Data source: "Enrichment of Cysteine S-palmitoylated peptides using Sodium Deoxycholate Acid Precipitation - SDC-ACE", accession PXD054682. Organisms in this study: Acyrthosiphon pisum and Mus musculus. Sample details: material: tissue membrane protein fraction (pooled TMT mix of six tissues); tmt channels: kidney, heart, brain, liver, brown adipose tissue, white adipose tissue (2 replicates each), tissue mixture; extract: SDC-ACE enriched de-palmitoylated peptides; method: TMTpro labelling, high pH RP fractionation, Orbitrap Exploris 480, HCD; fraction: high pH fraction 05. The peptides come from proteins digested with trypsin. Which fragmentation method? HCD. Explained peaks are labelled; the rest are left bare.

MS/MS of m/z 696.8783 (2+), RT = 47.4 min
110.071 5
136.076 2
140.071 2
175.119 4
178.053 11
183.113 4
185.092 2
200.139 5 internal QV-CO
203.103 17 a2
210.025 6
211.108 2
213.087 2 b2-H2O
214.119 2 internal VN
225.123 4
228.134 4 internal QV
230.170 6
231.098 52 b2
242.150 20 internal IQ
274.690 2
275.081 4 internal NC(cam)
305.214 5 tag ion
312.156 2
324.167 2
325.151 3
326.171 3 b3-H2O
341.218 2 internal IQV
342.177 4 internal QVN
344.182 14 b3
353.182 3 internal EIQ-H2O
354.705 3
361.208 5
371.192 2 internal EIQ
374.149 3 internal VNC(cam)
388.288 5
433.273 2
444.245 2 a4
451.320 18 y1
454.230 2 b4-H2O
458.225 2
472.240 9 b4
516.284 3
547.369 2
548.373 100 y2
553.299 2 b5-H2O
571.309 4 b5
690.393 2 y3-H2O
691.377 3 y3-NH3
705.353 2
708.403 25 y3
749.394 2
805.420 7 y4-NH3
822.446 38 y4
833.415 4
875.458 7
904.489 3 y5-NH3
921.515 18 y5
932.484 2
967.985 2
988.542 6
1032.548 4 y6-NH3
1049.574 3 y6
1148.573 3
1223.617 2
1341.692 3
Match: TEIQVNC(cam)PK(tmtpro)
Est. probability: 0.99
Modified residues: carbamidomethylation on C7 and a TMTpro tag on K9; Chemical formula: C53[13C]7H102N14[15N]2O19S; Theoretical neutral mass: 1391.7403 Da; Explained intensity: 77%; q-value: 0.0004; Protein: Synaptophysin-like protein 1 (Sypl1, O09117); Species: Mus musculus; Observed mass: 1391.742 Da; Residues the ladder does not order: T1-E2